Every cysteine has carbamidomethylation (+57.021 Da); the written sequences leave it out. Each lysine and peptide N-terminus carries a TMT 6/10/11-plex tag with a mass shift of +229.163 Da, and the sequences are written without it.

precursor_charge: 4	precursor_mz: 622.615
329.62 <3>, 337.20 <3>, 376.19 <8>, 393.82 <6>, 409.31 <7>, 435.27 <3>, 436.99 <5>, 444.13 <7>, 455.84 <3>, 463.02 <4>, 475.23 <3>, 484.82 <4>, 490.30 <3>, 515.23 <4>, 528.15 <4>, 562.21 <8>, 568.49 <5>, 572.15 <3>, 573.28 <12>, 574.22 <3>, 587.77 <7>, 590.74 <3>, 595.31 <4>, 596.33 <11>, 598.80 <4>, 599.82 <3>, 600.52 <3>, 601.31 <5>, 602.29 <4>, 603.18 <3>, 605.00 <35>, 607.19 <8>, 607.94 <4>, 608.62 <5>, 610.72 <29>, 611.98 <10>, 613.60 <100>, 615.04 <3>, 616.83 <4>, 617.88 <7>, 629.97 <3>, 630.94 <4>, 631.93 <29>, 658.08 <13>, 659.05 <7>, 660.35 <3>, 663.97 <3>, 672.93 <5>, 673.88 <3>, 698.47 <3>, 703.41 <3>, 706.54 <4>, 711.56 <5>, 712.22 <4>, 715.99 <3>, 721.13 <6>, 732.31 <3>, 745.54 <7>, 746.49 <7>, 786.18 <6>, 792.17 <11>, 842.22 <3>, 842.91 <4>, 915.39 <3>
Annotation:
ion	m/z
y1 +K	376.19
y4 +PAN	658.08
y7 2+ +PLK	613.60
b5	786.18
b9 2+	631.93
y10-H2O 2+ or y10-NH3 2+	792.17
y4 M+1	659.05
Leading candidate: FPQALTCNTPLKPANK 99%
Share of listed intensity explained: 35%; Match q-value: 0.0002; Protein's organism: Mus musculus; Order taken from the database: F1-L5, T6-T9, P10-K12, P13-N15

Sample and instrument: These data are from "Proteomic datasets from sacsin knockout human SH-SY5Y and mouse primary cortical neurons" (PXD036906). Sample from Mus musculus. Enzyme: trypsin. Fragmentation method: CID. The fragment scans are low resolution (about ±0.5 m/z).